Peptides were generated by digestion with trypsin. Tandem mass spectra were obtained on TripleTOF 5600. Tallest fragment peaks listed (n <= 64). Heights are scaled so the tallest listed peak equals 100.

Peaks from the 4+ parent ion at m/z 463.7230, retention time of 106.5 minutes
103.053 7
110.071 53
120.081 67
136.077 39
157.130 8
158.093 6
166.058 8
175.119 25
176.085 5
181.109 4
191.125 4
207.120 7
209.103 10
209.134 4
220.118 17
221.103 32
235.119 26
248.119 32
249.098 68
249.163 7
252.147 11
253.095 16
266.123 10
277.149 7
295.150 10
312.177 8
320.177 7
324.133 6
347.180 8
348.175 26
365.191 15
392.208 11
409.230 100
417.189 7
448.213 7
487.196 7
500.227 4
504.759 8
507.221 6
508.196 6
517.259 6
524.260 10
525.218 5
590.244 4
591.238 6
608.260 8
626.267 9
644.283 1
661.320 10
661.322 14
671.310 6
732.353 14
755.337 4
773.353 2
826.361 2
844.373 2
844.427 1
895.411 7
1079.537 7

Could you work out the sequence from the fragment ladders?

Precursor m/z 463.7230, charge 4+, neutral mass 1850.863 Da.

With water plus a proton (19.018) as the starting point, the y ladder from the C-terminus reads:
y1 175.119: +156.101 = R
y2 312.177: +137.058 = H
y3 409.230: +97.053 = P
y4 524.260: +115.030 = D
y5 661.320: +137.060 = H
y6 732.353: +71.033 = A
y7 895.411: +163.058 = Y
y9 1079.537: +184.126 = a mass that would fit A + L/I
Remainder from the last y ion to MH+: 772.33 = residues left unassigned

b ladder as read from the N-terminus, with a proton (1.007) as the base:
b2 266.123: +265.116 = a mass that would fit H + Q
b3 365.191: +99.068 = V
b4 525.218: +160.027 = C(+57.02)
b5 626.267: +101.049 = T
b6 773.353: +147.086 = F
b7 844.373: +71.020 = A

Across the two ladders, b 844.373 to the complement of y 895.411: 113.09 = L/I

The steps fix [265.116 Da]VC[+57.0215]TFALYAHDPHR, where a mass stands for residues that they leave open. L = Leu or Ile.

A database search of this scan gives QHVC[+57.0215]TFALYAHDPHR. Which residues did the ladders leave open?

Gap 265.116 -> QH (265.117)
Its calculated mass is 1850.863 Da, and the precursor gives 1850.863.

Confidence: 99%
Fragment annotation:
m/z 175.119: y1+
m/z 312.177: y2+
m/z 409.230: y3+
m/z 524.260: y4+
m/z 661.320: y5+
m/z 732.353: y6+
m/z 895.411: y7+
m/z 448.213: y7++
m/z 504.759: y8++
m/z 1079.537: y9+
m/z 266.123: b2+
m/z 365.191: b3+
m/z 525.218: b4+
m/z 626.267: b5+
m/z 773.353: b6+
m/z 844.373: b7+
m/z 158.093: y1-NH3+
m/z 295.150: y2-NH3+
m/z 392.208: y3-NH3+
m/z 644.283: y5-NH3+
m/z 248.119: b2-H2O+
m/z 249.098: b2-NH3+
m/z 347.180: b3-H2O+
m/z 507.221: b4-H2O+
m/z 508.196: b4-NH3+
m/z 608.260: b5-H2O+
m/z 755.337: b6-H2O+
m/z 826.361: b7-H2O+
m/z 181.109: internal-AH-CO
m/z 209.103: internal-AH
m/z 235.119: internal-PH
m/z 253.095: internal-HD
m/z 487.196: internal-YAHD
m/z 110.071: Imm-H
m/z 120.081: Imm-F
m/z 136.077: Imm-Y